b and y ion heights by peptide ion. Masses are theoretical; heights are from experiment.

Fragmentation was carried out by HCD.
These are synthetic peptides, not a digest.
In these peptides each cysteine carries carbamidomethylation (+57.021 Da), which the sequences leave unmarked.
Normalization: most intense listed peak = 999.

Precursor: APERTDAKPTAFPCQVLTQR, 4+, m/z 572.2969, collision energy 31
169.097 22 b2+
175.119 86 y1+
259.158 41 y4++
303.178 46 y2+
372.722 10 y6++
404.225 352 y3+
429.223 41 b12+++
435.227 16 b8++
461.574 40 b13+++
501.263 153 y8++
514.917 36 b14+++
517.309 848 y4+
534.278 26 b10++
569.796 135 b11++
616.378 476 y5+
628.321 15 b17+++
643.330 999 b12++
670.315 85 b6+
691.857 43 b13++
709.366 16 y12++
741.353 87 b7+
744.436 205 y6+
771.872 160 b14++
835.901 210 b15++
869.448 72 b8+
885.436 60 b16++
904.467 42 y7+
1001.520 16 y8+
1285.654 26 b12+

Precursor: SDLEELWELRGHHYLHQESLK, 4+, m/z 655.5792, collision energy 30
147.113 146 y1+
203.066 433 b2+
316.150 171 b3+
347.229 122 y3+
371.198 43 y6++
445.193 31 b4+
509.272 26 y8++
539.958 51 y13+++
577.801 152 y9++
582.973 42 y14+++
604.330 93 y5+
644.999 277 y15+++
646.331 44 y10++
682.694 390 y16+++
725.708 895 y17+++
741.389 188 y6+
758.363 40 b18+++
768.722 999 y18+++
806.417 706 y19+++
809.434 104 y13++
844.759 147 y20+++
854.473 133 y7+
873.955 171 y14++
966.995 327 y15++
1008.490 41 b16++
1017.536 164 y8+
1023.537 175 y16++
1088.058 105 y17++

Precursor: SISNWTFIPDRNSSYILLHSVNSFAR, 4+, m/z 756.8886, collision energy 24
175.119 20 y1+
201.123 380 b2+
288.155 78 b3+
402.198 30 b4+
459.233 71 y8++
480.257 9 y4+
515.775 23 y9++
572.317 8 y10++
588.278 76 b5+
594.299 31 y5+
621.999 14 y16+++
689.325 20 b6+
692.692 313 y18+++
693.368 273 y6+
710.391 10 y12++
730.387 132 y19+++
779.410 236 y20+++
780.400 219 y7+
797.423 13 y14++
813.092 473 y21+++
836.394 15 b7+
875.119 206 y22+++
913.133 135 y23+++
917.459 95 y8+
932.495 42 y16++
942.144 999 y24+++
949.478 18 b8+
1030.543 42 y9+
1038.535 25 y18++
1046.531 17 b9+
1143.627 12 y10+
1168.611 14 y20++

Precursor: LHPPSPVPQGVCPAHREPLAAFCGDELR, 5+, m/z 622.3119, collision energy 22
175.119 11 y1+
251.150 92 b2+
266.648 10 b5++
288.203 29 y2+
295.151 6 y5++
315.174 559 b6++
348.203 6 b3+
364.708 386 b7++
375.166 96 y6++
413.235 15 b8++
417.246 23 y3+
448.700 97 y7++
477.264 12 b9++
484.219 24 y8++
505.775 5 b10++
519.737 7 y9++
532.288 171 b5+
581.286 7 y15+++
589.294 232 y5+
624.806 7 y11++
629.341 9 b6+
666.981 7 y17+++
714.374 8 b20+++
719.011 83 y19+++
728.409 443 b7+
738.053 31 b21+++
749.325 123 y6+
761.697 51 y20+++
787.076 22 b22+++
794.048 999 y21+++
840.419 7 b23+++
896.393 30 y7+
919.952 11 y16++
967.430 8 y8+
999.967 12 y17++
1038.467 6 y9+
1078.012 9 y19++

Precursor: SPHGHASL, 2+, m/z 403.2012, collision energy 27
110.071 252 imm. H
132.102 693 y1+
185.092 330 b2+
219.134 614 y2+
258.619 343 b5++
294.138 468 b6++
311.159 999 y6++
322.151 153 b3+
337.654 487 b7++
359.685 349 y7++
427.230 191 y4+
484.251 229 y5+
516.231 210 b5+
587.268 230 b6+
621.310 411 y6+
674.300 172 b7+

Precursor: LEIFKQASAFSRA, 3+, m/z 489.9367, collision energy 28
240.632 49 y4++
243.134 889 b2+
246.156 13 y2+
319.666 13 y6++
333.188 152 y3+
355.185 3 y7++
356.218 64 b3+
380.224 14 b6++
415.742 16 b7++
419.214 9 y8++
459.258 17 b8++
480.257 362 y4+
483.262 450 y9++
503.286 23 b4+
551.294 293 y5+
556.796 513 y10++
613.338 999 y11++
631.381 13 b5+
638.326 307 y6+
677.859 478 y12++
709.363 258 y7+
759.440 23 b6+
830.477 23 b7+
837.421 296 y8+
917.509 12 b8+
965.516 66 y9+
988.546 9 b9+
1112.585 12 y10+

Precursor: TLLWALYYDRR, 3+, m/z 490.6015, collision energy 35
166.114 42 y2++
175.119 273 y1+
215.139 379 b2+
328.223 35 b3+
331.220 276 y2+
386.690 39 y5++
443.233 70 y6++
478.751 267 y7++
571.791 636 y8++
609.310 26 y4+
628.333 999 y9++
684.875 99 y10++
772.374 27 y5+
885.458 34 y6+
956.495 38 y7+

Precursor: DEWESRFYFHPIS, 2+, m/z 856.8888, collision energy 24
106.050 22 y1+
110.071 114 imm. H
219.134 48 y2+
245.077 32 b2+
316.187 999 y3+
453.246 155 y4+
600.314 41 y5+
699.299 633 b10++
734.854 129 y11++
747.826 251 b11++
799.375 205 y12++
804.367 881 b12++
1113.464 62 b8+
1260.532 236 b9+
1397.591 341 b10+